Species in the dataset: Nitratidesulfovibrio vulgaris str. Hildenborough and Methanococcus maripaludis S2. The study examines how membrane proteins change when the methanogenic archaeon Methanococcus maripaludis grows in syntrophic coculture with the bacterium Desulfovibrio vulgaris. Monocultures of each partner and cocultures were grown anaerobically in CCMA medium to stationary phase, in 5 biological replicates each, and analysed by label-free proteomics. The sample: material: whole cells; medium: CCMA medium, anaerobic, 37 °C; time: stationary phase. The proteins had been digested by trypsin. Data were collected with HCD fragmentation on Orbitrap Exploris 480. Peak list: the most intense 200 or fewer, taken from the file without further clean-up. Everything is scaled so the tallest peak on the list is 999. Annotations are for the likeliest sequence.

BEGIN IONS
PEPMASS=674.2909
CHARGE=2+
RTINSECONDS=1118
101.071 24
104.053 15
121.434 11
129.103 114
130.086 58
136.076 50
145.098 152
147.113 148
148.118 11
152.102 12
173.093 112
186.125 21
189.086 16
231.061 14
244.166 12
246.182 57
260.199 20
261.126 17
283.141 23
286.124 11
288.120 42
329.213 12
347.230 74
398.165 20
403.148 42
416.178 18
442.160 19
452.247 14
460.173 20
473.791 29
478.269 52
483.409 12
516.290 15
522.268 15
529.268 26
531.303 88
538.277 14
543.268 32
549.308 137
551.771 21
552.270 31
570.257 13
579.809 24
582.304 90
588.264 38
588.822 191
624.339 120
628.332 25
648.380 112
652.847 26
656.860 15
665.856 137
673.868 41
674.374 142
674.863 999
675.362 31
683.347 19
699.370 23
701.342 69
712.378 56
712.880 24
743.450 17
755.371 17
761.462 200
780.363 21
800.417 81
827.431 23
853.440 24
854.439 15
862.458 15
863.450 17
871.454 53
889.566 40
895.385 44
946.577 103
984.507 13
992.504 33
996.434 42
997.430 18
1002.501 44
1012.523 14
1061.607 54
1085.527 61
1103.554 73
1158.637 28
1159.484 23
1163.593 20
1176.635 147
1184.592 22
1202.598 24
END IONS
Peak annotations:
- y4, 522.27
- y6 +EE, 780.36
- y7 +D, 895.39
- y8 +T, 996.43
- y9 +Y, 1159.48
- b2 +ST, 189.09
- imm. Y, 136.08
- y8+i, 997.43
Sequence: STYTDEEFEAR (strong, 90%)
Formula: C57H82N14O24 | Mass error: +3.4 ppm | Share of listed intensity explained: 4% | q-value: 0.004 | Protein's organism: Nitratidesulfovibrio vulgaris | Measured neutral mass: 1346.567 Da
Apparently also in the isolation window: TADDGKLVAMTVK, 2+, precursor 674.86. Ions: y1 147.11, b2 173.09, y2 246.18, b3 288.12, y3 347.23, b4 403.15, b5 460.17, y4 478.27, y5 549.31, b6 588.26, y6 648.38, y7 761.46, b8 800.42, b9 871.45, y9 946.58, b10 1002.50, y10 1061.61, y11 1176.64